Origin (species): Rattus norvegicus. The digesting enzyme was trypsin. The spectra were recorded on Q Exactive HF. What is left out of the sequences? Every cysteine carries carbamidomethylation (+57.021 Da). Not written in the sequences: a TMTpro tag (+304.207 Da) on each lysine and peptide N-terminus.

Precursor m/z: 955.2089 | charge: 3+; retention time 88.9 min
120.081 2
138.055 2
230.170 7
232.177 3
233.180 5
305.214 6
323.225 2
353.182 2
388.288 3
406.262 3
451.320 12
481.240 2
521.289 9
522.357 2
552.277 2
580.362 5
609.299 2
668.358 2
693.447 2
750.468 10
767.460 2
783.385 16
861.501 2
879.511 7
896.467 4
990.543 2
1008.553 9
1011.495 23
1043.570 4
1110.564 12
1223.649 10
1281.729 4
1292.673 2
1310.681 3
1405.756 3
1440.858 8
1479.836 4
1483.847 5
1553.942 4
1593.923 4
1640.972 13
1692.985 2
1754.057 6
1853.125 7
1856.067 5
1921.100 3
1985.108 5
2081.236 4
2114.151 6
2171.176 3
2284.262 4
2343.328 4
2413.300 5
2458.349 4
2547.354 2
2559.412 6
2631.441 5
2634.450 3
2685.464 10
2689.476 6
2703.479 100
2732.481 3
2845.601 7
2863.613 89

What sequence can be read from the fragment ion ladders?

The precursor m/z of 955.2089 at charge 3+ translates to a neutral mass of 2862.605 Da.

y series, C-terminal end first, starting from the mass of water plus a proton (19.018):
y1 451.320: +432.302 = K(+304.21)
y2 580.362: +129.042 = E
y3 693.447: +113.085 = L/I
y4 750.468: +57.021 = G
y5 879.511: +129.043 = E
y6 1008.553: +129.042 = E
y7 1440.858: +432.305 = K(+304.21)
y8 1553.942: +113.084 = L/I
y9 1640.972: +87.030 = S
y10 1754.057: +113.085 = L/I
y11 1853.125: +99.068 = V
y13 2081.236: +228.111 = a mass that would fit D + L/I, or E + V, or M + P
y15 2343.328: +262.092 = a mass that would fit D + F, or M + M
y16 2458.349: +115.021 = D
Interval from the last y ion to the full peptide (MH+): 405.26 = T with the terminal +304.21

The b ions, taken from the N-terminus, build up from a proton (1.007):
b1 406.262: +405.255 = T with the terminal +304.21
b2 521.289: +115.027 = D
b3 668.358: +147.069 = F
b4 783.385: +115.027 = D
b5 896.467: +113.082 = L/I
b6 1011.495: +115.028 = D
b7 1110.564: +99.069 = V
b8 1223.649: +113.085 = L/I
b9 1310.681: +87.032 = S
b11 1856.067: +545.386 = a mass that would fit K(+304.21) + L/I
b12 1985.108: +129.041 = E
b13 2114.151: +129.043 = E
b14 2171.176: +57.025 = G
b15 2284.262: +113.086 = L/I
b16 2413.300: +129.038 = E
Taking water and the last b ion from MH+ leaves 432.30 = K(+304.21)

TDFDLDVISLKEEGLEK matches; calculated mass 2862.605 Da. Caveat: nothing in these steps tells L from I.

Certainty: secure
Fragment matches:
120.08 → imm(F)
305.21 → cleaved tag
406.26 → b1
451.32 → y1
521.29 → b2
580.36 → y2
668.36 → b3
693.45 → y3
750.47 → y4
783.39 → b4
861.50 → y5-H2O
879.51 → y5
896.47 → b5
990.54 → y6-H2O
1008.55 → y6
1011.50 → b6
1110.56 → b7
1223.65 → b8
1292.67 → b9-H2O
1310.68 → b9
1405.76 → b10-H2O
1440.86 → y7
1553.94 → y8
1640.97 → y9
1754.06 → y10
1853.13 → y11
1856.07 → b11
1985.11 → b12
2081.24 → y13
2114.15 → b13
2171.18 → b14
2284.26 → b15
2343.33 → y15
2413.30 → b16
2458.35 → y16
2863.61 → precursor